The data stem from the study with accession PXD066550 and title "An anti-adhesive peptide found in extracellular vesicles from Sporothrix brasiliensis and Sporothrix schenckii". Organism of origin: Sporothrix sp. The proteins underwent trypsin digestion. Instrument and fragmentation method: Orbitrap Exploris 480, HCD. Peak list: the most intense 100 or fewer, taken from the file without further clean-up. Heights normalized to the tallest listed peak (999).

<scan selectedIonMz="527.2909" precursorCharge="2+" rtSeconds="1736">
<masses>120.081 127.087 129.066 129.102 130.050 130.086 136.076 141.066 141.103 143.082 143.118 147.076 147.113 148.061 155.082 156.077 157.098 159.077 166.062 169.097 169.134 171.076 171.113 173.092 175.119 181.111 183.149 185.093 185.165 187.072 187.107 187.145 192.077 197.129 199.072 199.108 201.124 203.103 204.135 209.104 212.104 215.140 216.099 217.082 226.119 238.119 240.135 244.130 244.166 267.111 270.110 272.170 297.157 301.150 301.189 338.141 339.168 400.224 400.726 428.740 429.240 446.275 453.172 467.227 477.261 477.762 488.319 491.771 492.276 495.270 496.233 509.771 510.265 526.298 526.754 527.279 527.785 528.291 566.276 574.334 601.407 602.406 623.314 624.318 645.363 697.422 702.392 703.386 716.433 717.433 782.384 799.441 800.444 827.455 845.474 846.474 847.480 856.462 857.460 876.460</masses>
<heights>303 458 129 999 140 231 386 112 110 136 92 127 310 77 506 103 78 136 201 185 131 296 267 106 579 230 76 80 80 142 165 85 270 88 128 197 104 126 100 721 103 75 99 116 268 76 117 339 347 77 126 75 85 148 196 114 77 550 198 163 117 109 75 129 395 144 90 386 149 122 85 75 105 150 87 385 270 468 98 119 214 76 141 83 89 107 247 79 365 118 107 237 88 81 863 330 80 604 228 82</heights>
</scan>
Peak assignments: y1 +R (175.119); y4 +IVT (488.319); y5 +L (601.407); y6 +D (716.433); y7 +E (845.474); y8^2 +H (491.771); b2 +AH (209.104); b4 +ED (453.172); a2 (181.111); y8^2 M+1 (492.276); y5 M+1 (602.406); y6 M+1 (717.433); y7 M+1 (846.474); y7 M+2 (847.480)
Match: AHEDLIVTR
Assignment confidence: very strong, 99%
Modified residues: none
Theoretical neutral mass: 1052.5615 Da
Error: +5.5 ppm
Intensity explained: 21%
Bonds covered: 6 of 8
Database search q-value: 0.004
Stretches of unproven order: I6-T8